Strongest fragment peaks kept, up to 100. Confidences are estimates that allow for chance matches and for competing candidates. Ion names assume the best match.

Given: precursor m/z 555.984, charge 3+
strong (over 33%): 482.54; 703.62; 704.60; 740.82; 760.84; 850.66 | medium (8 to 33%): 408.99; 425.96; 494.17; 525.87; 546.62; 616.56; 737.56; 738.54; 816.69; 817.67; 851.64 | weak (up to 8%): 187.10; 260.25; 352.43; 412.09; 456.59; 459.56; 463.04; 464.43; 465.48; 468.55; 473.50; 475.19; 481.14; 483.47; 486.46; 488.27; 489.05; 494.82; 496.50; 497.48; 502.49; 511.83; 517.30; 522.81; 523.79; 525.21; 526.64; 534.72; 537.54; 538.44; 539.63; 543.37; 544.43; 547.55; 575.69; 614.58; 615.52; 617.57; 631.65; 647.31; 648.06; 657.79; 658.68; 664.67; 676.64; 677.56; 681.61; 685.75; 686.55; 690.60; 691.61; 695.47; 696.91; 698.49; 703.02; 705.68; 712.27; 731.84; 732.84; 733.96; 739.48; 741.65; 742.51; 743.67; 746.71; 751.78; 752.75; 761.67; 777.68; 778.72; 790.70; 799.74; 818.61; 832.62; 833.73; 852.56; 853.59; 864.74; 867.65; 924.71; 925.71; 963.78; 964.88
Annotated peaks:
- 408.99: y7++
- 425.96: b8++
- 465.48: y8++
- 482.54: b9++
- 494.17: y13+++
- 525.87: b10++
- 616.56: y5
- 617.57: y5 isotope
- 703.62: y6
- 704.60: y6 isotope
- 737.56: b7
- 738.54: b7 isotope
- 740.82: y13++
- 760.84: b14++
- 816.69: y7
- 817.67: y7 isotope
- 850.66: b8
- 851.64: b8 isotope
Sequences that fit:
1) DAPKPLDIISNELLK [near certain]
Modified residues: none; Chemical formula: C75H128N18O24; Calculated monoisotopic mass: 1664.9349 Da; Intensity explained: 69%; Backbone bonds with an ion: 6 of 14; Source protein: fructose-bisphosphatase (SELMODRAFT_106738, D8S215); Species: Selaginella moellendorffii; Residues whose order the peaks leave open: D1-A2, P3-D7, N11-L14

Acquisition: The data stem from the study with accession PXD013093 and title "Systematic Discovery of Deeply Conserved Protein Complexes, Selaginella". Sample origin: Selaginella moellendorffii. Sample conditions: run type: fraction series; material: green tissue; extract: native protein extract, size exclusion chromatography; fraction: SEC fraction 23. Proteins were subjected to digestion with trypsin. These spectra were measured on Orbitrap Fusion Lumos. Fragments were measured at unit resolution, so match them within 0.5 m/z.